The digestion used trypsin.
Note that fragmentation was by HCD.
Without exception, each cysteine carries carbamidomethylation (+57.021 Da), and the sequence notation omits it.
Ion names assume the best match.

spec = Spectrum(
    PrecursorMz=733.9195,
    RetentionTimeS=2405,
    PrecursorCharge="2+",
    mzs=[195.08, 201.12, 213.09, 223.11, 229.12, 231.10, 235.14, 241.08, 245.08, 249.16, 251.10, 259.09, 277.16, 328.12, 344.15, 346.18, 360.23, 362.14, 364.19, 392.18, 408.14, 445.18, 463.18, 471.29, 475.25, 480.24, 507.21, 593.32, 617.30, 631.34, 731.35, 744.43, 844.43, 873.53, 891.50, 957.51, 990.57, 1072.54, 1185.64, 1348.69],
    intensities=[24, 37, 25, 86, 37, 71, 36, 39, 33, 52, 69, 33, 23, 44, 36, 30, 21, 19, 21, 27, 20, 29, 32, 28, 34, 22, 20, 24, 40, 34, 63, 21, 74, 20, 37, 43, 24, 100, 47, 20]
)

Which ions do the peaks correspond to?
y4: 360.23
y5: 475.25
y7: 631.34
y8: 744.43
y9: 891.50
y10: 990.57
b2: 277.16
b3: 364.19
b3-H2O: 346.18
a2: 249.16

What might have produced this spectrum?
{"LYSIVFLGVN[Deamidated]GVGK": 0.99}

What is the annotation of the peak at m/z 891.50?
Peak at m/z 891.50, assigned y9: the last 9 residues (FLGVNGVGK), charge 1+.

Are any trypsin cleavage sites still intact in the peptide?
None present.

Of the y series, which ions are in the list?
y4, y5, y7, y8, y9 and y10.

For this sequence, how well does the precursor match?
Calculated m/z: 733.9163; error: +4.3 ppm.